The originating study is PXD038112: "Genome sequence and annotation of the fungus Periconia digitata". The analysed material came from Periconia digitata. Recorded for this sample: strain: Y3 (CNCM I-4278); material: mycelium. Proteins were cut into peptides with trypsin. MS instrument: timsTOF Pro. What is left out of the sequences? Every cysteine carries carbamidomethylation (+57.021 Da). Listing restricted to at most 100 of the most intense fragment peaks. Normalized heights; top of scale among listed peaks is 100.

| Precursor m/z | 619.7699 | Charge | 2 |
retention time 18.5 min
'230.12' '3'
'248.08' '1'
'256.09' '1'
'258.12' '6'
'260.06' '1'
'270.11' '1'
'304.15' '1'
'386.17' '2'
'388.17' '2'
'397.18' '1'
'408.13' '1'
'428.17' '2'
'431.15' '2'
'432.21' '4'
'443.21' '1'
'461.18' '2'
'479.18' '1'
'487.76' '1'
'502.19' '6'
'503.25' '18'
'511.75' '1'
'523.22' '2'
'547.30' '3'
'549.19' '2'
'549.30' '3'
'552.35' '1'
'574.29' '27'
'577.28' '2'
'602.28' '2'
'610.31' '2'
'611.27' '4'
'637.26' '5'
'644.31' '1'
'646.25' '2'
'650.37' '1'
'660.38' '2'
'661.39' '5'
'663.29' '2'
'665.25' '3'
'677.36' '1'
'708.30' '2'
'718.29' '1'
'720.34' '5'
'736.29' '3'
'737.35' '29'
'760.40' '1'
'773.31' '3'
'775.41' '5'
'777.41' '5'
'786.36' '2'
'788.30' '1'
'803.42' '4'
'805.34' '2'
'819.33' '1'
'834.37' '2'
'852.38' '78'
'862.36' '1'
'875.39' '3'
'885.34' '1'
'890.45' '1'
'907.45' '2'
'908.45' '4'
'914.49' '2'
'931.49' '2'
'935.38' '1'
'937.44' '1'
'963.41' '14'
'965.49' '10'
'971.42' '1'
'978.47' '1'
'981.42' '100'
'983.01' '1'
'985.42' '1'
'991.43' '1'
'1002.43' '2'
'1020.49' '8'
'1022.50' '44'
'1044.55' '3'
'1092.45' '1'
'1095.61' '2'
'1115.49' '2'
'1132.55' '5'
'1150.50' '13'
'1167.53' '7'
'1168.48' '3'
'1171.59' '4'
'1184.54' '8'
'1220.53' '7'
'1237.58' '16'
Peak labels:
m/z 981.42: y8
m/z 852.38: y7
m/z 737.35: y6
m/z 574.29: y5
m/z 503.25: y4
m/z 963.41: y8-18
m/z 258.12: b2
m/z 502.19: b4
m/z 720.34: y6-17
m/z 637.26: a5
m/z 432.21: y3
m/z 230.12: a2
m/z 665.25: b5
m/z 736.29: b6
m/z 834.37: y7-18
m/z 708.30: a6
m/z 408.13: int(EDY)
m/z 479.18: int(EDYA)
m/z 304.15: y2
m/z 935.38: b8
Potential peptides: {"AWEDYAAQER": "secure"}
Modifications: none; Molecular formula: C54H75N15O19; Precursor error: -9.0 ppm; Intensity explained: 57%; Cleavages seen: 7 of 9; Species: Periconia digitata; Precursor neutral mass: 1237.525 Da